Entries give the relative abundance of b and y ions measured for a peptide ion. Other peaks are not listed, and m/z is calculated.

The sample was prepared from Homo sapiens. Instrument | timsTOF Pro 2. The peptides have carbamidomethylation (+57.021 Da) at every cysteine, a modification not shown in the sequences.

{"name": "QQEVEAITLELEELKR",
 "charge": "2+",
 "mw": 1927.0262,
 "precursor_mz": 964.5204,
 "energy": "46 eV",
 "peak_list": [[257.124,8896,"b2"],[386.167,8965,"b3"],[485.235,8413,"b4"],[545.341,7520,"y4"],[674.383,3794,"y5"],[798.399,5654,"b7"],[899.447,3794,"b8"],[916.510,10000,"y7"],[1012.531,7725,"b9"],[1029.594,5654,"y8"],[1130.642,7861,"y9"],[1243.726,6689,"y10"],[1314.763,9102,"y11"],[1443.805,5034,"y12"],[1542.874,5518,"y13"]]}

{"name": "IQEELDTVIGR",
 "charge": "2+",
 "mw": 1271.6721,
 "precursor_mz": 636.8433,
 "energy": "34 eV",
 "peak_list": [[500.235,9736,"b4"],[545.341,8940,"y5"],[660.367,8672,"y6"],[773.452,3274,"y7"],[902.494,8760,"y8"],[1031.537,10000,"y9"],[1159.595,6372,"y10"]]}

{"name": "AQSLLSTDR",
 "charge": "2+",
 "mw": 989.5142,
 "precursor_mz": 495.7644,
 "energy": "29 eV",
 "peak_list": [[287.135,1638,"b3"],[391.194,2554,"y3"],[478.226,8335,"y4"],[513.303,3638,"b5"],[591.310,2651,"y5"],[704.394,2385,"y6"],[791.426,10000,"y7"],[919.484,3108,"y8"]]}

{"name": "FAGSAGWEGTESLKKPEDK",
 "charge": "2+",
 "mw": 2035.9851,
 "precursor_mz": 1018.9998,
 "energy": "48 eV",
 "peak_list": [[488.235,9033,"y4"],[616.330,9033,"y5"],[744.425,7192,"y6"],[1093.458,10000,"b11"],[1360.695,3596,"y12"],[1421.670,8687,"b14"]]}

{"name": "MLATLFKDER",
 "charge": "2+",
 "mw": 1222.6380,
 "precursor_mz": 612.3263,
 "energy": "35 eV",
 "peak_list": [[304.162,7534,"y2"],[316.169,7100,"b3"],[419.188,3816,"y3"],[530.301,3237,"b5"],[547.283,1208,"y4"],[694.352,10000,"y5"],[807.436,7148,"y6"],[908.484,4397,"y7"],[920.491,2512,"b8"],[979.521,4106,"y8"],[1092.605,3816,"y9"]]}

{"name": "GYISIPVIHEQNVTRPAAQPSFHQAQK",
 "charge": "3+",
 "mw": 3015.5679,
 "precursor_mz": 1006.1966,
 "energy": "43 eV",
 "peak_list": [[421.208,7207,"b4"],[534.292,6255,"b5"],[733.387,5864,"y13^2"],[854.462,7935,"b15^2"],[942.479,4805,"y8"],[1242.149,10000,"y22^2"],[1272.161,4805,"b23^2"],[1298.691,5923,"y23^2"]]}